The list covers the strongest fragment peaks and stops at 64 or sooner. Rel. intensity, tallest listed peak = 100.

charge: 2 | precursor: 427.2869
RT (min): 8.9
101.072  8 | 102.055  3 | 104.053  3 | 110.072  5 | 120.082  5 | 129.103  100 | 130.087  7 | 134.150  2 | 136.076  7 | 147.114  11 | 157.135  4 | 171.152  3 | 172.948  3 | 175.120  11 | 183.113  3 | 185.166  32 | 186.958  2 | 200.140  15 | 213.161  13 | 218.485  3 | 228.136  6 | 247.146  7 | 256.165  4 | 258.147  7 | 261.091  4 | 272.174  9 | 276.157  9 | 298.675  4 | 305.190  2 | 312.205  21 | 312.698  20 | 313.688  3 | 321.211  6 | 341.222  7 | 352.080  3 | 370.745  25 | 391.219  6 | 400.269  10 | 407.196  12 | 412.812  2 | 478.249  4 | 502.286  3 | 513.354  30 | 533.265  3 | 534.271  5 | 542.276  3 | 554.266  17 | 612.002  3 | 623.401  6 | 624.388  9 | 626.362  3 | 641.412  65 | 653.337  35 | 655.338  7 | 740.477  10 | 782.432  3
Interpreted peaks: 175.120 is y1 +R, 272.174 is y2 +P, 400.269 is y3 +K, 513.354 is y4 +L, 641.412 is y5 +Q, 321.211 is y5 2+, 213.161 is b2 +VI, 341.222 is b3 +Q, 624.388 is y5-NH3, 312.698 is y5-NH3 2+, 185.166 is a2, 101.072 is imm(Q)
Candidate peptides:
  VIQLKPR: 0.90
PTMs: none
Theoretical neutral mass: 852.5545 Da
Mass error: +5.5 ppm
Intensity explained: 36%
Backbone bonds with an ion: 5 of 6
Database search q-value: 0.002
Protein: Uncharacterized protein (GFC01_04980, A0A6N7IPV0)
Position in protein: 125-131

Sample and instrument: Conditions of this sample: material: cells; genotype: wild type; treatment: electron donor: ethanol; dose: 20 mM; medium: sulfate basal medium with cobalt and vitamin B12; time: mid-exponential phase. For digestion, trypsin was used. Fragment spectra were generated by HCD and measured on Orbitrap Exploris 480.